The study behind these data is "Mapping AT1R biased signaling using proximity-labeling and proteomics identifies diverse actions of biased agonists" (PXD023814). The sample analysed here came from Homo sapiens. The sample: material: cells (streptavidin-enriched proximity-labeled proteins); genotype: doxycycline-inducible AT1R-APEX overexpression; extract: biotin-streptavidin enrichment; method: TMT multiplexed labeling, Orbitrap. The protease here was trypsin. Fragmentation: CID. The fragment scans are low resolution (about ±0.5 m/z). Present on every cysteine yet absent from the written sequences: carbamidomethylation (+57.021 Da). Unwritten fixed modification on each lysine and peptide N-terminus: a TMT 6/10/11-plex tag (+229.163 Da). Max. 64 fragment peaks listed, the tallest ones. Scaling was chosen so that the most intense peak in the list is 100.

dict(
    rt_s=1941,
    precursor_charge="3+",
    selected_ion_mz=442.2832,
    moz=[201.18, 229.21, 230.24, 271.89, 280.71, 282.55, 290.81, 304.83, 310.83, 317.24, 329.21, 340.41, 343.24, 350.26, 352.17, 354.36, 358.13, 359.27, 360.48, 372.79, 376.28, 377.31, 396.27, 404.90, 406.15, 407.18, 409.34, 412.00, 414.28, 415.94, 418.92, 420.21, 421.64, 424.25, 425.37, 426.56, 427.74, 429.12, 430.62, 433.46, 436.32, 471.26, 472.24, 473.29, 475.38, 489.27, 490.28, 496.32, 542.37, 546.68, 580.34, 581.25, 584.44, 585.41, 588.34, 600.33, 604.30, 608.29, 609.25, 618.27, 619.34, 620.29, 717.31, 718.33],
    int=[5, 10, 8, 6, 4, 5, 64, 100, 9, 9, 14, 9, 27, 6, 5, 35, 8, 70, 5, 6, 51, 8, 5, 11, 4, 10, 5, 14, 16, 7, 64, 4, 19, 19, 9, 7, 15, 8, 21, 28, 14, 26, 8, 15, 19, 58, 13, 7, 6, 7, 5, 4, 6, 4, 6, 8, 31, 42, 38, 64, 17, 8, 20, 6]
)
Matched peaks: 376.28 -> y(1)+ +K | 489.27 -> y(2)+ +L | 618.27 -> y(3)+ +E | 717.31 -> y(4)+ +V | 359.27 -> y(4)++ | 427.74 -> y(5)++ +H | 358.13 -> b(1)+ +Q | 471.26 -> b(2)+ +L | 608.29 -> b(3)+ +H | 304.83 -> b(3)++ | 354.36 -> b(4)++ +V | 418.92 -> b(5)++ +E | 600.33 -> y(3)-H2O+ | 580.34 -> a(3)+ | 475.38 -> b(6)++ or y(6)-H2O++ | 436.32 -> precursor-H2O+++ | 377.31 -> y(1)+ isotope | 490.28 -> y(2)+ isotope | 619.34 -> y(3)+ isotope | 718.33 -> y(4)+ isotope
Suggested sequence: QLHVELK, 99%
Modifications: only the fixed ones
Mass error: -0.2 ppm
Matched intensity: 55%
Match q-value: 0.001
Observed mass: 1323.828 Da
Order not fixed by the main ion series: none